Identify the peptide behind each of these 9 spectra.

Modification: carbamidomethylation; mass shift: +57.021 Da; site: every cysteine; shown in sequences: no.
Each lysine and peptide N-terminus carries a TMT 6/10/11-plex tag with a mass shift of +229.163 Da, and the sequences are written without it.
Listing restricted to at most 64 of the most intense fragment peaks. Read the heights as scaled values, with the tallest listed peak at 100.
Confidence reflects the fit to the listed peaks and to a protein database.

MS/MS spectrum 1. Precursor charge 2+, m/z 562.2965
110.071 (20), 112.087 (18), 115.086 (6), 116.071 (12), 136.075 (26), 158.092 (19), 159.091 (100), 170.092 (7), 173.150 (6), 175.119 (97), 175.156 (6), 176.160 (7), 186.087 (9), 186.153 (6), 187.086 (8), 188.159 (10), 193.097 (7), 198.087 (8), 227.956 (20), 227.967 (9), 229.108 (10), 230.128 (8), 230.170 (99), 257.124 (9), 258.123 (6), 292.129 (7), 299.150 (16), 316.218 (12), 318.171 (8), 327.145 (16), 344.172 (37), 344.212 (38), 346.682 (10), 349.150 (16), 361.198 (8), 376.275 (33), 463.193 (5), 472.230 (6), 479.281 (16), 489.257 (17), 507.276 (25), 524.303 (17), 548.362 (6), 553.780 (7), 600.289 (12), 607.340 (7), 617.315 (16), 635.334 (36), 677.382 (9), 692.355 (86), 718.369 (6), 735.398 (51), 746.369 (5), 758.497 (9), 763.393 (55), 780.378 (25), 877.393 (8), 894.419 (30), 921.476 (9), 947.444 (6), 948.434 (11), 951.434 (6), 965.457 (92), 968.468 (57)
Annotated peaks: 175.119 = y1 +R, 361.198 = y2 +W, 489.257 = y4 +GA, 617.315 = y5 +Q, 780.378 = y6 +Y, 344.212 = b1 +N, 507.276 = b2 +Y, 635.334 = b3 +Q, 692.355 = b4 +G, 763.393 = b5 +A, 158.092 = y1-17, 344.172 = y2-17, 472.230 = y4-17, 600.289 = y5-17, 746.369 = b5-17, 316.218 = a1, 479.281 = a2, 607.340 = a3, 735.398 = a5, 553.780 = precursor-17^2, 186.087 = internal QG, 230.128 = internal AW-28, 257.124 = internal QGA, 258.123 = internal AW, 292.129 = internal YQ, 349.150 = internal YQG, 112.087 = Imm-R-17, 136.075 = Imm-Y, 159.091 = Imm-W, 230.170 = cleaved tag
Leading candidate: NYQGAWR
How sure: confident
Other contenders: nothing close
Share of listed intensity explained: 64% | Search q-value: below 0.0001 | Source protein: RE45222p (spz6, Q9W116) | Protein positions: 270-276

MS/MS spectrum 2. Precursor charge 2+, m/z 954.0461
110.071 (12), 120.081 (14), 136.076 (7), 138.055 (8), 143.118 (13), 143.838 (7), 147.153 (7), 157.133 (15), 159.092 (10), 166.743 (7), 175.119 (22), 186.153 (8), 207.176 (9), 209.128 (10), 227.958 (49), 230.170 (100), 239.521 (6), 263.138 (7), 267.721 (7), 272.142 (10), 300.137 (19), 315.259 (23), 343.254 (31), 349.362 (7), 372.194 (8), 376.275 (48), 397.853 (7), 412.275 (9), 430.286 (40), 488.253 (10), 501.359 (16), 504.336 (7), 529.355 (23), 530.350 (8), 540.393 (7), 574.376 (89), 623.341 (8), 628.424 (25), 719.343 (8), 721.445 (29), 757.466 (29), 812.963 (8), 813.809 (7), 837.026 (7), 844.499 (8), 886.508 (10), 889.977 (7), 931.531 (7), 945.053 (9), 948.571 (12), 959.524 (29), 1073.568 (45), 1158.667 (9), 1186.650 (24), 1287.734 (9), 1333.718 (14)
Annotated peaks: 376.275 = y1 +K, 574.376 = y3 +PT, 721.445 = y4 +F, 948.571 = y6 +NL, 343.254 = b1 +L, 430.286 = b2 +S, 529.355 = b3 +V, 628.424 = b4 +V, 757.466 = b5 +E, 844.499 = b6 +S, 959.524 = b7 +D, 1073.568 = b8 +N, 1186.650 = b9 +L, 1333.718 = b10 +F, 412.275 = b2-18, 315.259 = a1, 501.359 = a3, 931.531 = a7, 120.081 = Imm-F, 230.170 = cleaved tag
Leading candidate: LSVVESDNLFPTK
How sure: confident
Other contenders: nothing close
Share of listed intensity explained: 62% | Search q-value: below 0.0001 | Source protein: Nuclear pore membrane glycoprotein 210 (Gp210, A1Z6H7) | Protein positions: 1446-1458

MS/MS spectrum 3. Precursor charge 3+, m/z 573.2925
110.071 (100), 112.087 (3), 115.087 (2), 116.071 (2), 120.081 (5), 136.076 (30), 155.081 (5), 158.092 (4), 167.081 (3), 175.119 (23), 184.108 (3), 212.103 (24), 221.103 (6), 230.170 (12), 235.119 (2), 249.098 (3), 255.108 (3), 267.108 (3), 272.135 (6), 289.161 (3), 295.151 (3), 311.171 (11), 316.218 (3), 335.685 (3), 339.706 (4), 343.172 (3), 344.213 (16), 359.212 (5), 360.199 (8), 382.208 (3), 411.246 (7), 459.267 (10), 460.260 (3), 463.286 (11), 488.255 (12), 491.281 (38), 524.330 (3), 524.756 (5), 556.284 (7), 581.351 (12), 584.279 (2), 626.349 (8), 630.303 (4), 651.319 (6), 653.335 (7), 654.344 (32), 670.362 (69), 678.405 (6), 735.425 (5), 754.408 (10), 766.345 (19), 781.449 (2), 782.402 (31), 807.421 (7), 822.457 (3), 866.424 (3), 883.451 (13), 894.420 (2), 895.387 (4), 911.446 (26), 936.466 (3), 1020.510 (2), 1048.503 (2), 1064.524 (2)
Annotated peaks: 175.119 = y1 +R, 289.161 = y2 +N, 360.199 = y3 +A, 459.267 = y4 +V, 670.362 = y6 +PN, 335.685 = y6^2, 807.421 = y7 +H, 936.466 = y8 +E, 1064.524 = y9 +Q, 344.213 = b1 +N, 491.281 = b2 +F, 654.344 = b3 +Y, 782.402 = b4 +Q, 911.446 = b5 +E, 1048.503 = b6 +H, 524.756 = b6^2, 630.303 = b8^2 +PN, 158.092 = y1-17, 272.135 = y2-17, 343.172 = y3-17, 556.284 = y5-17, 653.335 = y6-17, 894.420 = b5-17, 316.218 = a1, 463.286 = a2, 626.349 = a3, 754.408 = a4, 883.451 = a5, 1020.510 = a6, 184.108 = internal PN-28, 212.103 = internal PN, 235.119 = internal HP, 249.098 = internal EH-18, 267.108 = internal EH, 311.171 = internal PNV, 382.208 = internal PNVA, 110.071 = Imm-H, 112.087 = Imm-R-17, 120.081 = Imm-F, 136.076 = Imm-Y, 230.170 = cleaved tag
Leading candidate: NFYQEHPNVANR
How sure: confident
Other contenders: nothing close
Share of listed intensity explained: 82% | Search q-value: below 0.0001 | Source protein: ATP-dependent RNA helicase p62 (Rm62, P19109) | Protein positions: 245-256

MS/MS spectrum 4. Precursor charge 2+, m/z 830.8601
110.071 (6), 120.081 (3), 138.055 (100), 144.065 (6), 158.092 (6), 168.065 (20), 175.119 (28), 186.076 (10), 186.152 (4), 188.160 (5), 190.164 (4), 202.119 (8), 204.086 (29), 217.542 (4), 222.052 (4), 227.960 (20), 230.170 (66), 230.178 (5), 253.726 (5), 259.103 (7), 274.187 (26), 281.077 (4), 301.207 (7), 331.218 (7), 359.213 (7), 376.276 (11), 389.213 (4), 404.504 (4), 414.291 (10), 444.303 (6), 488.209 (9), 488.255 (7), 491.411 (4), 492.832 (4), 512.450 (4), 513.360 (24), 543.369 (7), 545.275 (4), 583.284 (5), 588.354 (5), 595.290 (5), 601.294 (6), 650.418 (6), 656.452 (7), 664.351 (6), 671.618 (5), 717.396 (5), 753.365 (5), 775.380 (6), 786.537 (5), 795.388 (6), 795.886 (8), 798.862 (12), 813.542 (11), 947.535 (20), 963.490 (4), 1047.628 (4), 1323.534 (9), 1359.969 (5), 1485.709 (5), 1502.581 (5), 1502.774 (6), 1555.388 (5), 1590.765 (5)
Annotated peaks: 175.119 = y1 +R, 274.187 = y2 +V, 389.213 = y3 +D, 359.213 = b1 +E, 488.255 = b2 +E, 545.275 = b3 +G, 158.092 = y1-17, 775.380 = b5-64, 1323.534 = b10-64, 331.218 = a1, 798.862 = precursor-64^2, 120.081 = Imm-F, 230.170 = cleaved tag
Leading candidate: EEGFM(ox)CGTDDVR
How sure: probable
Other contenders: nothing close
Share of listed intensity explained: 28% | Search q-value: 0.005

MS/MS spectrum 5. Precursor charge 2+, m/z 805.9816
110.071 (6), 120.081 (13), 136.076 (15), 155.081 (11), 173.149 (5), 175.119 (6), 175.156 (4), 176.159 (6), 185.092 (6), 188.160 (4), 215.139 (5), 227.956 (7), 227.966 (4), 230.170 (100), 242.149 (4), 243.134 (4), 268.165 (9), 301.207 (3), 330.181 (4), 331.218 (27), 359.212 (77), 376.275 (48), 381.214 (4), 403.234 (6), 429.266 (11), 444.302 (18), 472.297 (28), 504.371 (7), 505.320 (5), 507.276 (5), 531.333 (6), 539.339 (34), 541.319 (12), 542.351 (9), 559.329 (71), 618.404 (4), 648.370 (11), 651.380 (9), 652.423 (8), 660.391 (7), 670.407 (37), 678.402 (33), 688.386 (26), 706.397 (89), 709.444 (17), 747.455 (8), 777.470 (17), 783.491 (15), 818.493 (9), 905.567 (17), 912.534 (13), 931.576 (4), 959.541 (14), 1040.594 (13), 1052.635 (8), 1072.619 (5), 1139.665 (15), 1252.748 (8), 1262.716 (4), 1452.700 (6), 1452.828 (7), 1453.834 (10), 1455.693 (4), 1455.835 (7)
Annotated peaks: 376.275 = y1 +K, 539.339 = y2 +Y, 652.423 = y3 +L, 709.444 = y4 +G, 905.567 = y6 +VP, 1052.635 = y7 +F, 1139.665 = y8 +S, 1252.748 = y9 +I, 359.212 = b1 +E, 472.297 = b2 +I, 559.329 = b3 +S, 706.397 = b4 +F, 959.541 = b7 +VPG, 1072.619 = b8 +L, 541.319 = b3-18, 688.386 = b4-18, 331.218 = a1, 444.302 = a2, 531.333 = a3, 678.402 = a4, 155.081 = internal PG, 268.165 = internal PGL, 120.081 = Imm-F, 136.076 = Imm-Y, 230.170 = cleaved tag
Leading candidate: EISFVPGLYK
How sure: confident
Other contenders: nothing close
Share of listed intensity explained: 70% | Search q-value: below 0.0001 | Source protein: DNA topoisomerase 2 (Top2, P15348) | Protein positions: 55-64

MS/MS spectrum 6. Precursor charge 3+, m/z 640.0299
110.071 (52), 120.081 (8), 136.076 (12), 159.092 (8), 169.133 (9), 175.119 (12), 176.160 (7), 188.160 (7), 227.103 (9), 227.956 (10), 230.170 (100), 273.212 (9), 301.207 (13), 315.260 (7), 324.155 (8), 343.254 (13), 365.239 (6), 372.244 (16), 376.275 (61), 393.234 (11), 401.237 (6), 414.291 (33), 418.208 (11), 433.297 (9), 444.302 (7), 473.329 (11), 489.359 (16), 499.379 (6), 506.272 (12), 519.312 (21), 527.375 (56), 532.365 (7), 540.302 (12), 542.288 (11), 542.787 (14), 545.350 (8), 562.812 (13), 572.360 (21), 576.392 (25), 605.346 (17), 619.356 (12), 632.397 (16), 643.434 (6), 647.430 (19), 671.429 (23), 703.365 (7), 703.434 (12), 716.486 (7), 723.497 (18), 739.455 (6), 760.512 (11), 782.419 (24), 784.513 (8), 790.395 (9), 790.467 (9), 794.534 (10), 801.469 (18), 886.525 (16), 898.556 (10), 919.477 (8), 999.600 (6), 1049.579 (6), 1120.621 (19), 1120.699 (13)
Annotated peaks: 175.119 = y1 +R, 506.272 = y4 +APY, 619.356 = y5 +I, 782.419 = y6 +Y, 919.477 = y7 +H, 343.254 = b1 +L, 444.302 = b2 +T, 572.360 = b3 +Q, 671.429 = b4 +V, 784.513 = b5 +L, 898.556 = b6 +N, 999.600 = b7 +T, 418.208 = y3-17, 315.260 = a1, 643.434 = a4, 110.071 = Imm-H, 136.076 = Imm-Y, 230.170 = cleaved tag
Leading candidate: LTQVLNTHYIAPYR
How sure: confident
Other contenders: nothing close
Share of listed intensity explained: 35% | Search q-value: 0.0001 | Source protein: ATP-dependent helicase brm (brm, P25439) | Protein positions: 912-925

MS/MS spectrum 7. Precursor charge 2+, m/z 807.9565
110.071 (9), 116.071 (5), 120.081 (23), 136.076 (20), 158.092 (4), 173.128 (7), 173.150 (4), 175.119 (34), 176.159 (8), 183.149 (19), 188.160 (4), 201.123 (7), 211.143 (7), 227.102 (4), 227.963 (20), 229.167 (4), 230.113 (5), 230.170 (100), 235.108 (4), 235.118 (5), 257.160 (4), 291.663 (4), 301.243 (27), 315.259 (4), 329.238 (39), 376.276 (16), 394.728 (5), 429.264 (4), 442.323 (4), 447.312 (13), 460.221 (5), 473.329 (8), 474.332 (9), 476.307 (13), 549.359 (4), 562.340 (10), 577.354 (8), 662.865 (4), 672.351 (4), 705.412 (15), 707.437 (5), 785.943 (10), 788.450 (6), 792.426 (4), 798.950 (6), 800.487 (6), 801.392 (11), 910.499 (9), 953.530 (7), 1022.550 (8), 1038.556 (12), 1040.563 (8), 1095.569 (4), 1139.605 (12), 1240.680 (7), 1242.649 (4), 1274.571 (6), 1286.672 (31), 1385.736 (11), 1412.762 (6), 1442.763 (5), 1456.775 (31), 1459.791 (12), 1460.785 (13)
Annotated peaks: 175.119 = y1 +R, 910.499 = y8, 1038.556 = y9 +Q, 1139.605 = y10 +T, 1286.672 = y11 +F, 329.238 = b1 +V, 476.307 = b2 +F, 577.354 = b3 +T, 705.412 = b4 +Q, 953.530 = b6 +TF, 1040.563 = b7 +S, 1240.680 = b9 +LS, 158.092 = y1-17, 257.160 = y2-17, 792.426 = y7-17, 788.450 = b5-18, 1022.550 = b7-18, 301.243 = a1, 549.359 = a3, 798.950 = precursor-18^2, 120.081 = Imm-F, 230.170 = cleaved tag
Leading candidate: VFTQTFSLSTVR
How sure: confident
Other contenders: nothing close
Share of listed intensity explained: 52% | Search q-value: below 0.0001 | Source protein: Myosin-VIIa (ck, Q9V3Z6) | Protein positions: 1520-1531

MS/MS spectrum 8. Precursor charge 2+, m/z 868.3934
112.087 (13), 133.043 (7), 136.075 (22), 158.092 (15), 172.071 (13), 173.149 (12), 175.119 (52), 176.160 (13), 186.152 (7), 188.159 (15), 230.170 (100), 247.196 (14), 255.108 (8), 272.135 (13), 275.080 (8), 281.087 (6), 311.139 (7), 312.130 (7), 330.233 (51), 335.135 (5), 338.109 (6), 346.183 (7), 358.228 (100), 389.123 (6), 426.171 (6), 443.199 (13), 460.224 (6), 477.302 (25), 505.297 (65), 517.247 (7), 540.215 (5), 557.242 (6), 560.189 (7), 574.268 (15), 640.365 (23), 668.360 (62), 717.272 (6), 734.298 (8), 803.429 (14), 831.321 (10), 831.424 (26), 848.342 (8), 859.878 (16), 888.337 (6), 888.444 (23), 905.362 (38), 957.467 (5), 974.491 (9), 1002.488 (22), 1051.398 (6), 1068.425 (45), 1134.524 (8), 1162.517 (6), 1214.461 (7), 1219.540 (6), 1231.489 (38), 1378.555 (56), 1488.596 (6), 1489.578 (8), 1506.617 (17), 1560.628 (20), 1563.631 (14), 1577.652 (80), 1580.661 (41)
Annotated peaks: 175.119 = y1 +R, 346.183 = y3 +GN, 460.224 = y4 +N, 517.247 = y5 +G, 574.268 = y6 +G, 734.298 = y7 +C, 848.342 = y8 +N, 905.362 = y9 +G, 1068.425 = y10 +Y, 1231.489 = y11 +Y, 1378.555 = y12 +F, 358.228 = b1 +Q, 505.297 = b2 +F, 668.360 = b3 +Y, 831.424 = b4 +Y, 888.444 = b5 +G, 1002.488 = b6 +N, 1162.517 = b7 +C, 1219.540 = b8 +G, 158.092 = y1-17, 272.135 = y2-17, 443.199 = y4-17, 557.242 = y6-17, 717.272 = y7-17, 831.321 = y8-17, 888.337 = y9-17, 1051.398 = y10-17, 1214.461 = y11-17, 330.233 = a1, 477.302 = a2, 640.365 = a3, 803.429 = a4, 974.491 = a6, 1134.524 = a7, 859.878 = precursor-17^2, 172.071 = internal GN, 275.080 = internal NC, 311.139 = internal FY, 335.135 = internal YGN, 389.123 = internal GNCG, 112.087 = Imm-R-17, 133.043 = Imm-C(cam), 136.075 = Imm-Y, 230.170 = cleaved tag
Leading candidate: QFYYGNCGGNGNR
How sure: confident
Other contenders: nothing close
Share of listed intensity explained: 77% | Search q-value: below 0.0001 | Source protein: Papilin (Ppn, Q868Z9) | Protein positions: 1949-1961

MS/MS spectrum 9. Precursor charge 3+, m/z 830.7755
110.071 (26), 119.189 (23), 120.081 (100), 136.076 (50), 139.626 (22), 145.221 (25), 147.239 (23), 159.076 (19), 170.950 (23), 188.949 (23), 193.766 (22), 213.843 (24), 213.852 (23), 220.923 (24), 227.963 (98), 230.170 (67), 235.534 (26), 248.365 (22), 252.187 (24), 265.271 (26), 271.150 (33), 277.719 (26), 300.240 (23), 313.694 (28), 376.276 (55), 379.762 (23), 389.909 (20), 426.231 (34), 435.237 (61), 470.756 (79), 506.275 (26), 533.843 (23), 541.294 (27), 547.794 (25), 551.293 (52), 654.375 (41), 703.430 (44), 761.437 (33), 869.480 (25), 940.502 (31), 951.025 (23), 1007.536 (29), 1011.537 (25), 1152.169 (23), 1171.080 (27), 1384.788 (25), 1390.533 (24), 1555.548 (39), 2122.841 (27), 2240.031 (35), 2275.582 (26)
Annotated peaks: 551.293 = y5, 541.294 = b3 +SHS, 271.150 = b3^2, 654.375 = b4 +I, 435.237 = b6^2 +TN, 940.502 = b7 +A, 470.756 = b7^2, 1011.537 = b8 +A, 506.275 = b8^2, 426.231 = b6-18^2, 547.794 = b9-18^2, 110.071 = Imm-H, 120.081 = Imm-F, 230.170 = cleaved tag
Leading candidate: SHSITNAATTSLANLLDGFTAR
How sure: probable
Other contenders: nothing close
Share of listed intensity explained: 37% | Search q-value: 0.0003

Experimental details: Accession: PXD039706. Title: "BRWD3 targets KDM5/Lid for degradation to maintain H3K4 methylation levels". Source organism: Drosophila melanogaster. The study asks how the Cul4-DDB1 substrate receptor BRWD3 controls H3K4 methylation in Drosophila. Anti-HA immunoprecipitates from embryos expressing BRWD3-HA and from Oregon-R control embryos (three biological replicates each) were TMT-labelled, pooled and analysed together to find BRWD3 interactors. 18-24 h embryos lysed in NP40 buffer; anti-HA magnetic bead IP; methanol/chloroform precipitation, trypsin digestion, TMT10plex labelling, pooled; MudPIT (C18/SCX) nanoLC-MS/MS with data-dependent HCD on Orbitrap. The sample: material: embryos; time: 18-24 h after egg laying; extract: anti-HA immunoprecipitation; mixed conditions: BRWD3-HA IP and Oregon-R control IP, 3 replicates each. The proteins had been digested by trypsin. The measurements used Orbitrap Fusion as the mass spectrometer and HCD for fragmentation.